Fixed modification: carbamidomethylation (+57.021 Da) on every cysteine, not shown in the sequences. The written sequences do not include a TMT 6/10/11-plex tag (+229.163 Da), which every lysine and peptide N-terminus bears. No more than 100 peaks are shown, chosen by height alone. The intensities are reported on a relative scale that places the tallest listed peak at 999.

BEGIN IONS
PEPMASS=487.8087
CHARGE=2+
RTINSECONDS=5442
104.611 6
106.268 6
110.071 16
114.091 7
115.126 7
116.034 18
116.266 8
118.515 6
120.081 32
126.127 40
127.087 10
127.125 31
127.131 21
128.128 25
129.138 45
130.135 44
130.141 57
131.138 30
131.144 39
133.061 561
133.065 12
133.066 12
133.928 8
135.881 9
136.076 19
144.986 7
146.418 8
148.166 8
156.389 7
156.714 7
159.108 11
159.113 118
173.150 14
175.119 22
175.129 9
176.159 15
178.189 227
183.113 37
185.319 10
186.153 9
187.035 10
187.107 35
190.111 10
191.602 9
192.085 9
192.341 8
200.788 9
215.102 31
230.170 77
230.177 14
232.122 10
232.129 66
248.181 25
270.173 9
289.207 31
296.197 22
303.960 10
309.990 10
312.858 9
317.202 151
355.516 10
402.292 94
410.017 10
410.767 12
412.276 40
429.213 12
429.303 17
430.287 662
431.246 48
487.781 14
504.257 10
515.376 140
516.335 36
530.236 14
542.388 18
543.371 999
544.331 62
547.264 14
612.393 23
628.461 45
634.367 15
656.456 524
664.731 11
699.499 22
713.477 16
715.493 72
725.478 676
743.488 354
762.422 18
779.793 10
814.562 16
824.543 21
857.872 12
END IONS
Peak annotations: y1-NH3 (116.034); tag reporter (126.127); tag reporter (127.125); tag reporter (127.131); tag reporter (128.128); tag reporter (129.138); tag reporter (130.135); tag reporter (130.141); tag reporter (131.138); tag reporter (131.144); y1 (133.061); int. SV-CO (159.113); int. SV (187.107); y2-NH3 (215.102); intact tag (230.170); y2 (232.129); a1 (289.207); b1 (317.202); a2 (402.292); b2-H2O (412.276); b2 (430.287); a3 (515.376); b3 (543.371); a4 (628.461); b4 (656.456); a5 (715.493); b5-H2O (725.478); b5 (743.488); b6-H2O (824.543)
Best hit: SLLLSVN (99%)
Chemical formula: C41[13C]4H80N9[15N]O13
Theoretical neutral mass: 973.6011 Da
Mass error: +1.8 ppm
Explained intensity: 82%
Backbone bonds with an ion: 6 of 6
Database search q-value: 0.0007
Source protein: Neutral alpha-glucosidase AB (GANAB, Q14697)
Residues: 165-171
Species: Homo sapiens
Peptide ends: one end was not made by the enzyme

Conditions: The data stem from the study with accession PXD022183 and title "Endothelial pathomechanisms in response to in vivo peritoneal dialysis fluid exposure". Sample origin: Homo sapiens. For digestion, trypsin was used. Precursors were fragmented using HCD; instrument: Q Exactive.